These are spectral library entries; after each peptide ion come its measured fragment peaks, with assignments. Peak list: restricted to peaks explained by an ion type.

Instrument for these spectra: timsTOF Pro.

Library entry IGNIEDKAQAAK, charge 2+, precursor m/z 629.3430
201.119;13 (y2-NH3)
267.144;11 (b3-H2O)
285.154;66 (b3)
289.186;14 (y3)
370.246;34 (a4)
398.233;16 (b4)
400.216;7 (y4-NH3)
417.246;10 (y4)
421.231;10 (b8++)
430.722;7 (y8++)
443.221;9 (int. DKAQ)
485.255;7 (b9++)
487.266;10 (y9++)
488.282;51 (y5)
510.259;10 (b5-NH3)
544.289;84 (y10++)
572.800;100 (y11++)
616.378;32 (y6)
620.327;8 (p-H2O++)
620.832;36 (p-NH3++)
625.289;13 (b6-NH3)
642.313;9 (b6)
731.400;66 (y7)
860.447;47 (y8)
Match confidence: 99%

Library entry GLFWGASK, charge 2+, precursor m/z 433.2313
266.133;4 (y5-NH3++)
305.182;25 (y3)
362.201;66 (y4)
404.726;5 (y7++)
424.226;8 (p-H2O++)
462.210;8 (int. FWGA)
504.265;5 (b4)
530.275;12 (y5-H2O)
548.282;100 (y5)
677.339;5 (y6-H2O)
695.350;71 (y6)
Match confidence: 99%